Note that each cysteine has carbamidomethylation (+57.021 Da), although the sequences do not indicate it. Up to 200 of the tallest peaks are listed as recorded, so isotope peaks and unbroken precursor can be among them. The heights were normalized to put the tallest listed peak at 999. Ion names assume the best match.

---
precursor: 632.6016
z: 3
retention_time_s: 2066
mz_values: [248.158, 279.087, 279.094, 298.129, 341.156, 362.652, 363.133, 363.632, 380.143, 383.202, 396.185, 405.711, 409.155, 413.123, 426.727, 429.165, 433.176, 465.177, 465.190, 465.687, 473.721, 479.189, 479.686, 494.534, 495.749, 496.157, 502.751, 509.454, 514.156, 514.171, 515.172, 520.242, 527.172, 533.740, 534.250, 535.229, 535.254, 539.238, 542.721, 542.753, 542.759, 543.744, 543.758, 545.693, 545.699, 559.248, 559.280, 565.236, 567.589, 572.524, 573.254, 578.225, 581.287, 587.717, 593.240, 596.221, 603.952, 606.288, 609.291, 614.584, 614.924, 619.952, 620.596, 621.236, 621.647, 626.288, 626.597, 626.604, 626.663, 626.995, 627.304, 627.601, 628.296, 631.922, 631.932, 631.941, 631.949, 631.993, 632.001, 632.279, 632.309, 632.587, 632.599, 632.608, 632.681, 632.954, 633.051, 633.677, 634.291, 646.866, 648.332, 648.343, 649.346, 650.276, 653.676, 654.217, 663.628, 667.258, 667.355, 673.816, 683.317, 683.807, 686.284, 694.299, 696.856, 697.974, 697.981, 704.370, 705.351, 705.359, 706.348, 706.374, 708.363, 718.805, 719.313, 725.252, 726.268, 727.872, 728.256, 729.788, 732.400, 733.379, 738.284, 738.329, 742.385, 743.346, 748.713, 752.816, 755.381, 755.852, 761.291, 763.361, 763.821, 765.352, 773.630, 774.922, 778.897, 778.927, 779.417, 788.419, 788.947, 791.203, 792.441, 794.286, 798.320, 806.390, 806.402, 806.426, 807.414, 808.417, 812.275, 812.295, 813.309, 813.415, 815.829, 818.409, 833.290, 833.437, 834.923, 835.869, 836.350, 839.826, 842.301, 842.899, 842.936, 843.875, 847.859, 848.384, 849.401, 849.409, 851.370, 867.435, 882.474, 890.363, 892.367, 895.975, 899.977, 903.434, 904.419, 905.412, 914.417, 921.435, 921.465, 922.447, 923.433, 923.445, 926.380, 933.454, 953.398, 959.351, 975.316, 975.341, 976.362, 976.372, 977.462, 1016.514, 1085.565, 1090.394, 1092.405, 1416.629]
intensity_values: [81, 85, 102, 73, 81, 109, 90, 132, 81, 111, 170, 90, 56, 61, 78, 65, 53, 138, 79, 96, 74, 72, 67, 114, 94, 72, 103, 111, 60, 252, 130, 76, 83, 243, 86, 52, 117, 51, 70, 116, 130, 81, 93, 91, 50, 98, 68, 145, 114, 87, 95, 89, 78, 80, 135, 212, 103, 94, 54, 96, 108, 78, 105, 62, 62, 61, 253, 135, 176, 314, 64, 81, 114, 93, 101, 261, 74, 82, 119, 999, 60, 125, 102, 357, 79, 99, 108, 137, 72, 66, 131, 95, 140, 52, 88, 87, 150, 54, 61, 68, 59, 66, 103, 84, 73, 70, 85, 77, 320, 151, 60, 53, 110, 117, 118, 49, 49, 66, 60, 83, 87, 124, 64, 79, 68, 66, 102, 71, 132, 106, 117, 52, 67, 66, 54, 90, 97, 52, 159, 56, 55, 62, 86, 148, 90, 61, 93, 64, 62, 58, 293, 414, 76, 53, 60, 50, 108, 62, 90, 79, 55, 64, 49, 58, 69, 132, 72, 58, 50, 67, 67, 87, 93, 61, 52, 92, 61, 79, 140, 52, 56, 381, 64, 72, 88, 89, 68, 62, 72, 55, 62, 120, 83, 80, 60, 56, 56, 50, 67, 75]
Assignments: [(535.25, "y4"), (648.34, "y5 +L"), (705.36, "y6 +G"), (806.40, "y7 +T"), (921.44, "y8 +D"), (542.75, "y9++ +Y"), (413.12, "b3 +DHC"), (514.17, "b4 +T"), (363.13, "b7++ +PGG"), (812.30, "b8 +S"), (1090.39, "b10 +YD"), (545.69, "b10++"), (596.22, "b11++ +T"), (903.43, "y8-H2O"), (904.42, "y8-NH3"), (533.74, "y9-H2O++"), (634.29, "y12-H2O++"), (496.16, "b4-H2O"), (794.29, "b8-H2O"), (729.79, "b14-H2O++"), (626.60, "prec-H2O+++"), (632.60, "prec+++"), (380.14, "YDT internal"), (515.17, "b4 M+1")]
Rank 1: DHCTPGGSYDTGLDLCK
Confidence in the match: firm, 99%
Elemental formula: C77H118N22O30S2
Theoretical neutral mass: 1894.7826 Da
Error: +0.2 ppm
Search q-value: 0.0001
Source protein: Lysine--tRNA ligase (lysS, A0ABY6HSF0)
Organism: Candidatus Lokiarchaeum
Precursor neutral mass: 1894.783 Da
Residues the ladder does not order: D1-C3, P5-G7, D14-K17

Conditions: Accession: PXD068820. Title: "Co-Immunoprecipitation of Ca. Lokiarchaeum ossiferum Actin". Species of origin: Candidatus Lokiarchaeum ossiferum. Sample conditions: material: formaldehyde-crosslinked cell lysate; treatment: anti-Lokiactin antibody pull-down; extract: immunoprecipitation, on-bead digest. Digestion enzyme: trypsin. Tandem mass spectra were obtained on timsTOF HT.